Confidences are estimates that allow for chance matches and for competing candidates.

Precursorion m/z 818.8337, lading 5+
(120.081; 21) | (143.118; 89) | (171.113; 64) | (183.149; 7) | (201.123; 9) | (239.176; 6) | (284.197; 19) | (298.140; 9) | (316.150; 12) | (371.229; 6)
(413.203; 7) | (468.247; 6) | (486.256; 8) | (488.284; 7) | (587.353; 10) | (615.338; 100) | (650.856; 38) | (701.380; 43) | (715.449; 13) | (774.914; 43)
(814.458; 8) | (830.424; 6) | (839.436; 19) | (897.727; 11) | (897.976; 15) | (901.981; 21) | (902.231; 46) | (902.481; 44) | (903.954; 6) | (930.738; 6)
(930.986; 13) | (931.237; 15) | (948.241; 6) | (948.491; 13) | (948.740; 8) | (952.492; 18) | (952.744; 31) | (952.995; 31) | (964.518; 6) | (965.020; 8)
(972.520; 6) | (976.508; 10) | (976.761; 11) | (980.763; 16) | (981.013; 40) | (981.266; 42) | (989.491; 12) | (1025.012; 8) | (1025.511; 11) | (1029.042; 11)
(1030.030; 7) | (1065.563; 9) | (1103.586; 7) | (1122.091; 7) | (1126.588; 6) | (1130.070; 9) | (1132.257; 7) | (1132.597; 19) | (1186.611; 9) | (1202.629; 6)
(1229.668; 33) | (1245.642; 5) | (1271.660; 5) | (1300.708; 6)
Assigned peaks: 488.284 y4; 587.353 y5 +V; 715.449 y6 +K; 1229.668 y11; 615.338 y11^2+; 1300.708 y12 +A; 650.856 y12^2+; 701.380 y13^2+ +T; 774.914 y14^2+ +F; 839.436 y15^2+ +E; 903.954 y16^2+ +E; 989.491 y18^2+ +GN; 1025.012 y19^2+ +A; 1132.257 y31^3+; 171.113 b2 +AV; 284.197 b3 +L; 371.229 b4 +S; 486.256 b5 +D; 965.020 b18^2+; 1271.660 b24^2+; 830.424 y15-H2O^2+; 468.247 b5-H2O; 143.118 a2; 201.123 LS internal; 298.140 LSD-H2O internal; 316.150 LSD internal; 413.203 LSDP internal; 120.081 Imm-F; 1025.511 y19^2+ iso1; 1132.597 y31^3+ iso1
Shortlist:
* AVLSDPISDFLTRLKNASLAGNEEFTAPCSNIKVEIAR	90%
Precursor mass error: +2.8 ppm | Bonds covered: 17 of 37 | Protein's organism: Akkermansia muciniphila | Residues whose order the peaks leave open: A1-V2, P6-I7, S8-S18, G21-N22, P28-I32, E35-R38

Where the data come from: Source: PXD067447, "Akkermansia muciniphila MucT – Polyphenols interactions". The analysed material came from Akkermansia muciniphila ATCC BAA-835. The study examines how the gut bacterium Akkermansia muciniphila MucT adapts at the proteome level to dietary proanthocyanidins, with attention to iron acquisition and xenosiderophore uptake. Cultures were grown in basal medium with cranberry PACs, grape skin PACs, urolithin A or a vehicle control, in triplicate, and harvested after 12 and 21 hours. Sample details: strain: MucT (ATCC BAA-835); material: cells; medium: basal medium; treatment: vehicle control; time: 12 h. Proteolysis was carried out with trypsin. The spectra come from Orbitrap Exploris 480, and fragmentation was by HCD.